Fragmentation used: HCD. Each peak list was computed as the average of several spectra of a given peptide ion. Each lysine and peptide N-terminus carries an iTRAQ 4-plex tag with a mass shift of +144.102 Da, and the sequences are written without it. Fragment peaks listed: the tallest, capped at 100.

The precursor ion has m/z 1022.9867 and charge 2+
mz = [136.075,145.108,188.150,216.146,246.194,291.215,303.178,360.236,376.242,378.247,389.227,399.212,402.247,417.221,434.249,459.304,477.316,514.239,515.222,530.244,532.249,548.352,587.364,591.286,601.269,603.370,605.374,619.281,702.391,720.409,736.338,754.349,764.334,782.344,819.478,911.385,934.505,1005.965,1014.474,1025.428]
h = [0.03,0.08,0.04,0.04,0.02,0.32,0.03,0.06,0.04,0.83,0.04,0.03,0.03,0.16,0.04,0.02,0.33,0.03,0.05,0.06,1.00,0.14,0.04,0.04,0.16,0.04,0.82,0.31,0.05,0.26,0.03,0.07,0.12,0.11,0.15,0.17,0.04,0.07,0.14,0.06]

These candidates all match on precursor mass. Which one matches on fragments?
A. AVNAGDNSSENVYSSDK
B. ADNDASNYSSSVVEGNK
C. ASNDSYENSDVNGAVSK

It is C, ASNDSYENSDVNGAVSK. Looking at matched b and y ions, we get 2 for A, 2 for B and 13 for C.

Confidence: very strong
Assigned peaks: 291.22 = y1, 378.25 = y2, 477.32 = y3, 548.35 = y4, 605.37 = y5, 216.15 = b1, 303.18 = b2, 417.22 = b3, 532.25 = b4, 619.28 = b5, 782.34 = b6, 911.39 = b7, 1025.43 = b8, 360.24 = y2-18, 459.30 = y3-18, 587.36 = y5-18, 702.39 = y6-17, 399.21 = b3-18, 514.24 = b4-18, 515.22 = b4-17, 601.27 = b5-18, 764.33 = b6-18, 188.15 = a1, 389.23 = a3, 591.29 = a5, 754.35 = a6, 1014.47 = p-17^2, 136.08 = imm Y, 145.11 = intact tag